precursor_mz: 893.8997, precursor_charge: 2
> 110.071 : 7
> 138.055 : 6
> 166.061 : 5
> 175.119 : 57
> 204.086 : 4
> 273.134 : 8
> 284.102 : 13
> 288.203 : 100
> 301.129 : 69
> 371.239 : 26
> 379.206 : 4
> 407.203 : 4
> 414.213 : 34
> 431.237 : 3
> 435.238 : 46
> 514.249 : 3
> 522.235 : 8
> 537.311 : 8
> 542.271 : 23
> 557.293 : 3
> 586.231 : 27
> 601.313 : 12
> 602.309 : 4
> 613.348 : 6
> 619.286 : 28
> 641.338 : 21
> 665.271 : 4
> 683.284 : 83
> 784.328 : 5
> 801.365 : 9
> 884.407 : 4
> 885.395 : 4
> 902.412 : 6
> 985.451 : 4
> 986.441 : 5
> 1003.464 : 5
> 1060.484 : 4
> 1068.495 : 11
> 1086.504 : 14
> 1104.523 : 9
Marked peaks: 175.119 (y1), 288.203 (y2), 435.238 (y3), 586.231 (y4), 683.284 (y5), 784.328 (y6), 301.129 (b2), 414.213 (b3), 542.271 (b4), 641.338 (b5), 801.365 (b6), 902.412 (b7), 1003.464 (b8), 371.239 (y3-CH4SO), 522.235 (y4-CH4SO), 619.286 (y5-CH4SO), 884.407 (b7-H2O), 985.451 (b8-H2O), 1086.504 (b9-H2O), 273.134 (a2), 613.348 (a5), 379.206 (HIQ internal), 110.071 (imm H)
Plausible peptides:
- YHIQVC(cam)TTTPC(triox)M(ox)LR | moderate
- YHIQVC(cam)TTTP(ox)C(triox)MLR | very low
Same sequence; the site is what is uncertain.
Source protein: NADH dehydrogenase [ubiquinone] flavoprotein 2, mitochondrial (Ndufv2, Q9D6J6)
Taxon: Mus musculus
Observed mass: 1785.785 Da

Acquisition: Sample: Mus musculus. Recorded for this sample: genotype: wild type; material: kidney; extract: integral membrane fraction (carbonate-extracted); time: adult. Cleaved with trypsin.